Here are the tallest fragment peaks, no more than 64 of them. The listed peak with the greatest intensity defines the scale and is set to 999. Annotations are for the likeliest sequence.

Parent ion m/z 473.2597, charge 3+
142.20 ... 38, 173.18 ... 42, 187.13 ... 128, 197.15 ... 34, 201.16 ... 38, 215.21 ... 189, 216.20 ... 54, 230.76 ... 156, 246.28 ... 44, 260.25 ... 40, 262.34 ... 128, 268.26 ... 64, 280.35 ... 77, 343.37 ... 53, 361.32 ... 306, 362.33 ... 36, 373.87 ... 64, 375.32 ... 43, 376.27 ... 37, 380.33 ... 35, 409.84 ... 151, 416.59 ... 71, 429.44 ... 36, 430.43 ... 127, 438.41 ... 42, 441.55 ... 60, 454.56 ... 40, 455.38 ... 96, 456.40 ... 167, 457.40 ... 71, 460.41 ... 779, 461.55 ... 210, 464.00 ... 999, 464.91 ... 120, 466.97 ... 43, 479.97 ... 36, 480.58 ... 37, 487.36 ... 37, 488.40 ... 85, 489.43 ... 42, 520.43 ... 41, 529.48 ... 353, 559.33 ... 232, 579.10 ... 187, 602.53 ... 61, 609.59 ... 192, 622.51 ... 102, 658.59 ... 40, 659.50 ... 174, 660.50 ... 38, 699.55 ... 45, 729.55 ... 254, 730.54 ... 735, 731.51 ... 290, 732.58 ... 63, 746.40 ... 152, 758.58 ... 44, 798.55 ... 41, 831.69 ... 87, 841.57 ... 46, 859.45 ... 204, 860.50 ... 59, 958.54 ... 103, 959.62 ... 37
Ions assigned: y2 +SR (262.34) | y3 +V (361.32) | y4 +V (460.41) | y4^2+ (230.76) | y5^2+ +V (280.35) | y12^2+ (609.59) | b2 +SI (201.16) | b5 +TNA (487.36) | b8 +SGD (746.40) | b8^2+ (373.87) | b9 +L (859.45) | b9^2+ (430.43) | b10 +V (958.54) | b10^2+ (479.97) | b11^2+ +V (529.48) | b12^2+ +V (579.10) | b13^2+ +S (622.51) | y3-H2O (343.37) | a2 (173.18) | y3 isotope (362.33) | y4 isotope (461.55) | b9 isotope (860.50) | b10 isotope (959.62)
Likeliest peptide: SITNASGDLVVVSR - high, 99%
Mods: none | Chemical formula: C59H104N18O22 | Error: +0.0 ppm | Share of listed intensity explained: 41% | Bonds covered: 8 of 13 | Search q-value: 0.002 | Observed mass: 1416.757 Da | Order not shown by the fragments: S1-I2, T3-A5, S6-D8

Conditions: Species listed for the study: Bathymodiolus thermophilus and Bathymodiolus azoricus. Recorded for this sample: material: gill tissue. Peptides were produced with trypsin as the protease. Low-resolution MS/MS; allow 0.5 m/z on fragment masses.